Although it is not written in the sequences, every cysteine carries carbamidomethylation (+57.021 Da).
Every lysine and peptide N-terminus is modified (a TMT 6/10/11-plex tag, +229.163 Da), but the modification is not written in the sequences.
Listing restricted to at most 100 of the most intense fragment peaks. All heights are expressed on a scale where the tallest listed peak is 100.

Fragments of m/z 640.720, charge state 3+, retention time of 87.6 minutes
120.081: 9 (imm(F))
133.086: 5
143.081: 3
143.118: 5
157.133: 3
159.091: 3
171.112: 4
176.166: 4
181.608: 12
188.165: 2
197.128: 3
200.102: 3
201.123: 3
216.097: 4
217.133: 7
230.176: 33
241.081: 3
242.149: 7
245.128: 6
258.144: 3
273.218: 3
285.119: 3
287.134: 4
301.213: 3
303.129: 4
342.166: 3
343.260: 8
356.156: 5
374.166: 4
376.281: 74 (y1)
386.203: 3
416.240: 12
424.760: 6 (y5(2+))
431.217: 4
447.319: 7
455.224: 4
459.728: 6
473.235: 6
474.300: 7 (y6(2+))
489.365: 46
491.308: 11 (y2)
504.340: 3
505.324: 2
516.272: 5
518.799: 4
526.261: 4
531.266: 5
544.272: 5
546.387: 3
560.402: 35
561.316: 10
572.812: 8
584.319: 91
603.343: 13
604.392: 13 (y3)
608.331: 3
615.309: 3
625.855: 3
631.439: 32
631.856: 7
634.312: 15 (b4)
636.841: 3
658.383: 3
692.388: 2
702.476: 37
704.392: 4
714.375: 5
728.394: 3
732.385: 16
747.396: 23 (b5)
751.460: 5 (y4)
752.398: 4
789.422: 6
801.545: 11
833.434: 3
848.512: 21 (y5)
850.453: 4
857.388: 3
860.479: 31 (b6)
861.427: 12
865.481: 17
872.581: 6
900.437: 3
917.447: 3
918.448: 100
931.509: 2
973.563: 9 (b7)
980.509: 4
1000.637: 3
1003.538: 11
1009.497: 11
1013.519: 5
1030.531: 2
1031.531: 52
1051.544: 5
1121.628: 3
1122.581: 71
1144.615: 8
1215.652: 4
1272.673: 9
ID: MSADLLIVPFIDK (confidence 99%)
Formula: C84[13C]8H152N16[15N]2O23S; Theoretical neutral mass: 1919.1208 Da; Explained intensity: 20%; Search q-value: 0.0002; From protein: Universal stress protein D (uspD, P0AAB8); Species: Escherichia coli

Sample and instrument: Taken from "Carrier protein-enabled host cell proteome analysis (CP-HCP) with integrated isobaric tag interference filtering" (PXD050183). Derived from Escherichia coli. The sample: strain: DH5-alpha; material: cell lysate digest; medium: LB broth. The digesting enzyme was trypsin. The fragmentation method was HCD, and the measurements were made on Orbitrap Fusion.